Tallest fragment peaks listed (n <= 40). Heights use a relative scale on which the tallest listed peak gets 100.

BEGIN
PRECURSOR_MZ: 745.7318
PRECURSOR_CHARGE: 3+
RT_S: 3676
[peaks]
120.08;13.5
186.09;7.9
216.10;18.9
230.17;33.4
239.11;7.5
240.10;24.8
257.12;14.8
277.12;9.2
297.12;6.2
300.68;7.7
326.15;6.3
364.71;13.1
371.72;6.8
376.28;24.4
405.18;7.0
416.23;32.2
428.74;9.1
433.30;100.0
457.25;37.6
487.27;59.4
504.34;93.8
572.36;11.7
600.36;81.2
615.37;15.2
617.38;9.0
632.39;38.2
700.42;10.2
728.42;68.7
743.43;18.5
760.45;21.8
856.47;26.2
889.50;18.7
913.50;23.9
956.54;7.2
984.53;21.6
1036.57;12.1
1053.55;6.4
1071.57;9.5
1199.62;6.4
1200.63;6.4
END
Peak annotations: 376.28 (y1 +K[TMT6plex]); 433.30 (y2 +G); 504.34 (y3 +A); 632.39 (y4 +Q); 760.45 (y5 +Q); 889.50 (y6 +E); 1036.57 (y7 +F); 416.23 (b2 +[TMT6plex]-AD); 487.27 (b3 +A); 600.36 (b4 +L); 728.42 (b5 +Q); 856.47 (b6 +Q); 913.50 (b7 +G); 984.53 (b8 +A); 1071.57 (b9 +S); 1199.62 (b10 +Q); 615.37 (y4-NH3); 743.43 (y5-NH3); 1053.55 (b9-H2O); 572.36 (a4); 700.42 (a5); 956.54 (a8); 186.09 (int. QG); 216.10 (int. SQ); 257.12 (int. QQ); 277.12 (int. FE); 405.18 (int. QFE); 120.08 (immonium F); 230.17 (cleaved tag); 1200.63 (b10 M+1)
Best hit: [TMT6plex]-ADALQQGASQFEQQAGK[TMT6plex]
Chance of being right: 99%
Backbone bonds with an ion: 15 of 16; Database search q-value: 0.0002; Observed mass: 2234.174 Da; Residues the ladder does not order: A1-D2

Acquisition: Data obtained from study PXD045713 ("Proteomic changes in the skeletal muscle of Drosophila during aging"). Derived from Drosophila melanogaster. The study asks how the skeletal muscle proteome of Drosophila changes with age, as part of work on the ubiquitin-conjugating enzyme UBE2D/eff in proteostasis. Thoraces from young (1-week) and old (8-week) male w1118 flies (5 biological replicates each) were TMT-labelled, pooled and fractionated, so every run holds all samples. Recorded for this sample: run type: fraction series; strain: w1118; material: thorax (skeletal muscle), male; mixed conditions: age 1 week and 8 weeks; fraction: 14. Proteins were digested with trypsin. The mass spectrometer used was Orbitrap Fusion, with HCD as the fragmentation method.